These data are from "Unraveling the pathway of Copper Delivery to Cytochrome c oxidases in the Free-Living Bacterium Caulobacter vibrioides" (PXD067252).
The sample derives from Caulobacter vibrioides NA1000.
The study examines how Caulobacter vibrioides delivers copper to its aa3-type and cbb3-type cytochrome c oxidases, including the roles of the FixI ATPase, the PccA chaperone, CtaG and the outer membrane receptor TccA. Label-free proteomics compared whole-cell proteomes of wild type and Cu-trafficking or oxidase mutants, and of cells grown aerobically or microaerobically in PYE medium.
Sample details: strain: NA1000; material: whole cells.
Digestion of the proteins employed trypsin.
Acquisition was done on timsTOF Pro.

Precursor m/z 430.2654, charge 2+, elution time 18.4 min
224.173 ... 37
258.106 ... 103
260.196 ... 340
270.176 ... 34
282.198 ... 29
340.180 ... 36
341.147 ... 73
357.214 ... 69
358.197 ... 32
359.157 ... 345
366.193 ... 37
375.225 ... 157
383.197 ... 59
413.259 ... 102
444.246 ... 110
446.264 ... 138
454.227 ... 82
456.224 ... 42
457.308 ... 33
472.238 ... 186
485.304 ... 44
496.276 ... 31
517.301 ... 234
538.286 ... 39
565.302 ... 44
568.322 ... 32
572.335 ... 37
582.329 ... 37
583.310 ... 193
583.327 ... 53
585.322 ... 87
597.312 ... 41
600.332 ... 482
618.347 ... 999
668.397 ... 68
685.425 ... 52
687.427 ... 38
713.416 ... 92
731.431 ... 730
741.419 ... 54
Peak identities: {"260.196": "y2 +LK", "375.225": "y3 +D", "446.264": "y4 +A", "517.301": "y5 +A", "618.347": "y6 +T", "731.431": "y7 +L", "485.304": "b5", "600.332": "b6 +D", "713.416": "b7 +L", "357.214": "b7++", "358.197": "y3-NH3", "224.173": "b2-H2O", "582.329": "b6-H2O", "583.310": "b6-NH3", "685.425": "a7", "258.106": "internal-AAD", "359.157": "internal-TAAD"}
Possible peptides:
1) KLTAADLK	very strong
Modified residues: none | Elemental formula: C38H70N10O12 | Precursor error: -1.4 ppm | Bond coverage: 7 of 7 | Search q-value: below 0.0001 | Neutral mass: 858.516 Da